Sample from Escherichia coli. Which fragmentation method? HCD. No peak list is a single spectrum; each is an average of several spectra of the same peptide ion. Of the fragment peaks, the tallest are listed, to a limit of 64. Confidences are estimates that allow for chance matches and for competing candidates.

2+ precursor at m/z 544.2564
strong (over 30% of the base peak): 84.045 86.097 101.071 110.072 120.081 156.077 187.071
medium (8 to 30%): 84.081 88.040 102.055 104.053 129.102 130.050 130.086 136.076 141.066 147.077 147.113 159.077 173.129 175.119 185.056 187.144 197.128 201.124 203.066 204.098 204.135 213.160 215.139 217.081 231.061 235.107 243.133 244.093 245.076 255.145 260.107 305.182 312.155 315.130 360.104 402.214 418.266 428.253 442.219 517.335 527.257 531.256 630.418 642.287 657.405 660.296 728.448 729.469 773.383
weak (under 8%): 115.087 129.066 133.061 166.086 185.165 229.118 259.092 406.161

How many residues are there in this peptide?
It has 9 residues.

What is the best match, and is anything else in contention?
ADQLEEFVH
Certainty: very strong, 99%
Other candidates: none

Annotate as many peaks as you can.
156.077 = y1 | 86.097 = imm. L/I | 101.071 = imm. Q | 120.081 = imm. F | 110.072 = imm. H | 187.071 = b2 | 84.045 = imm. E-H2O | 315.130 = b3 | 255.145 = y2 | 159.077 = a2 | 102.055 = imm. E | 660.296 = y5 | 88.040 = imm. D | 773.383 = y6 | 402.214 = y3 | 531.256 = y4 | 442.219 = y7-H2O(2+) | 642.287 = y5-H2O | 406.161 = int. EEF

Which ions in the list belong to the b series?
b2 and b3.

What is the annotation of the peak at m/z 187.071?
m/z 187.071, ion b2, the first 2 residues (AD), charge 1+.

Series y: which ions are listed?
y1, y2, y3, y4, y5 and y6.